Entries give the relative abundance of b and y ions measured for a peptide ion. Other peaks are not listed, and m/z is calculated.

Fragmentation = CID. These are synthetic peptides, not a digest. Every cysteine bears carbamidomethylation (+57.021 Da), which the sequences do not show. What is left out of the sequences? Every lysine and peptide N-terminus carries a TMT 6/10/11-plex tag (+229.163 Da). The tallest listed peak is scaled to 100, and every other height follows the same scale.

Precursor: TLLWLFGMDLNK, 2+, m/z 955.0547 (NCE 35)
[331.218,12.7] (b1), [376.276,100.0] (y1), [444.302,29.1] (b2),
[453.749,3.6] (y6++), [490.319,21.8] (y2), [527.284,20.0] (y7++),
[557.386,63.6] (b3), [603.403,40.0] (y3), [676.865,40.0] (y9++),
[718.430,21.8] (y4), [733.407,63.6] (y10++), [743.465,56.3] (b4),
[789.949,87.3] (y11++), [849.470,21.8] (y5), [856.549,65.5] (b5),
[906.492,50.9] (y6), [1003.618,30.9] (b6), [1053.560,60.0] (y7),
[1060.639,12.7] (b7), [1166.644,45.5] (y8), [1191.680,9.1] (b8),
[1306.707,20.0] (b9), [1352.723,47.3] (y9), [1419.791,10.9] (b10),
[1465.807,16.4] (y10), [1533.834,12.7] (b11), [1578.891,5.5] (y11)

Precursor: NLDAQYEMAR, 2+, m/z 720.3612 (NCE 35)
[344.213,13.0] (b1), [377.197,15.0] (y3), [457.297,9.0] (b2),
[506.239,4.0] (y4), [572.324,98.0] (b3), [643.361,8.0] (b4),
[669.302,5.0] (y5), [771.420,25.0] (b5), [797.361,4.0] (y6),
[868.398,100.0] (y7), [934.483,10.0] (b6), [983.425,18.0] (y8),
[1063.526,29.0] (b7), [1096.509,12.0] (y9), [1194.566,9.0] (b8),
[1265.603,12.0] (b9)

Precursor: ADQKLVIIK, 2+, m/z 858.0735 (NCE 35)
[301.207,4.0] (b1), [376.276,44.0] (y1), [416.234,25.0] (b2),
[451.279,1.0] (b4++), [489.360,23.0] (y2), [507.821,7.0] (b5++),
[544.293,5.0] (b3), [557.355,9.0] (b6++), [586.431,2.0] (y6++),
[602.444,29.0] (y3), [613.897,23.0] (b7++), [650.460,100.0] (y7++),
[670.439,22.0] (b8++), [701.512,22.0] (y4), [707.974,25.0] (y8++),
[814.596,37.0] (y5), [901.551,10.0] (b4), [1014.635,21.0] (b5),
[1113.703,27.0] (b6), [1171.854,6.0] (y6), [1226.787,37.0] (b7),
[1299.913,20.0] (y7), [1339.871,35.0] (b8), [1414.940,9.0] (y8)

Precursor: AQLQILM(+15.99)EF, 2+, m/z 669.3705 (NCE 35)
[295.129,11.8] (y2), [301.207,2.0] (b1), [429.266,11.8] (b2),
[442.164,41.2] (y3), [542.350,19.6] (b3), [555.248,49.0] (y4),
[783.493,84.3] (b5), [796.391,9.8] (y6), [896.577,100.0] (b6),
[909.475,3.9] (y7), [1043.612,51.0] (b7), [1172.655,3.9] (b8)

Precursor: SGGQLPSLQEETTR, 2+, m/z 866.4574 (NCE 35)
[317.202,5.0] (b1), [374.224,3.0] (b2), [377.214,9.0] (y3),
[431.245,8.0] (b3), [506.257,18.0] (y4), [530.767,15.0] (y9++),
[559.304,68.0] (b4), [587.309,1.0] (y10++), [635.299,4.0] (y5),
[651.338,2.0] (y11++), [672.388,62.0] (b5), [708.360,2.0] (y13++),
[763.358,7.0] (y6), [769.441,5.0] (b6), [856.473,4.0] (b7),
[876.442,4.0] (y7), [963.474,4.0] (y8), [969.557,10.0] (b8),
[1060.527,100.0] (y9), [1097.615,10.0] (b9), [1173.611,21.0] (y10),
[1226.658,19.0] (b10), [1301.670,2.0] (y11), [1355.700,15.0] (b11),
[1358.691,5.0] (y12), [1415.713,9.0] (y13), [1456.748,3.0] (b12),
[1557.796,7.0] (b13)

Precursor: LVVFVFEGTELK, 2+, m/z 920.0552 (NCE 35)
[343.254,42.0] (b1), [376.276,26.0] (y1), [442.323,70.0] (b2),
[489.360,32.0] (y2), [541.391,74.0] (b3), [618.402,14.0] (y3),
[688.460,85.0] (b4), [719.450,15.0] (y4), [776.472,83.0] (y5),
[787.528,88.0] (b5), [905.514,29.0] (y6), [934.596,25.0] (b6),
[1052.583,100.0] (y7), [1063.639,51.0] (b7), [1120.660,11.0] (b8),
[1151.651,56.0] (y8), [1221.708,9.0] (b9), [1298.719,83.0] (y9),
[1350.751,18.0] (b10), [1397.788,57.0] (y10), [1463.835,14.0] (b11),
[1496.856,36.0] (y11)

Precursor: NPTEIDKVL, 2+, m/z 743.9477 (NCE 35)
[231.170,2.0] (y2), [344.213,45.0] (b1), [441.266,3.0] (b2),
[542.314,5.0] (b3), [572.345,4.0] (y8++), [588.428,82.0] (y3),
[628.866,51.0] (b7++), [671.356,20.0] (b4), [678.400,100.0] (b8++),
[703.455,15.0] (y4), [784.440,8.0] (b5), [816.539,17.0] (y5),
[899.467,75.0] (b6), [945.582,4.0] (y6), [1046.630,3.0] (y7),
[1143.682,63.0] (y8)

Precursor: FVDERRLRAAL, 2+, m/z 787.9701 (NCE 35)
[377.239,4.3] (b1), [428.285,3.2] (y7++), [430.277,6.4] (y4),
[476.307,4.3] (b2), [492.807,8.5] (y8++), [516.793,1.1] (b6++),
[543.361,12.8] (y5), [573.335,2.1] (b7++), [591.334,100.0] (b3),
[651.386,14.9] (b8++), [686.904,7.4] (b9++), [699.462,17.0] (y6),
[720.377,22.3] (b4), [722.423,46.8] (b10++), [855.564,24.5] (y7),
[876.478,5.3] (b5), [984.606,63.8] (y8), [1032.579,3.2] (b6),
[1099.633,2.1] (y9), [1145.663,1.1] (b7)